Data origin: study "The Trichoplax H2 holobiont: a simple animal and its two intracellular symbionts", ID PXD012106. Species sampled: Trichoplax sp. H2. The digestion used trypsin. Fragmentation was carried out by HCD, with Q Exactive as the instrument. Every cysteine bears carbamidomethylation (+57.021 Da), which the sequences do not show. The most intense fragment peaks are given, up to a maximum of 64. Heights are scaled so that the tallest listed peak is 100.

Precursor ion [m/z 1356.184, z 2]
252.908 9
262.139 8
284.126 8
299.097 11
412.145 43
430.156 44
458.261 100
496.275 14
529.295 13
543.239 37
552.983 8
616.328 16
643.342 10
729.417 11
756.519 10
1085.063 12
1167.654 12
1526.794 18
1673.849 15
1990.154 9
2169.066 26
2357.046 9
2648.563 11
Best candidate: (+42.01)-ANSDIPEGVLFGMGNPLLDISAPVDK 0.90
Molecular formula: C120H191N29O40S
Bond coverage: 10 of 25
Observed mass: 2710.353 Da
Residues whose order the peaks leave open: A1-D4, P6-L10, G12-N15, P16-D19, P23-V24, D25-K26
Peak assignments: y(2)+ = 262.139; y(4)+ = 458.261; y(5)+ = 529.295; y(6)+ = 616.328; y(7)+ = 729.417; y(11)+ = 1167.654; y(15)+ = 1526.794; y(16)+ = 1673.849; y(21)++ = 1085.063; b(4)+ = 430.156; b(5)+ = 543.239; b(4)-H2O+ = 412.145; internal PEG = 284.126; internal PEGVL = 496.275; internal PEGVLF = 643.342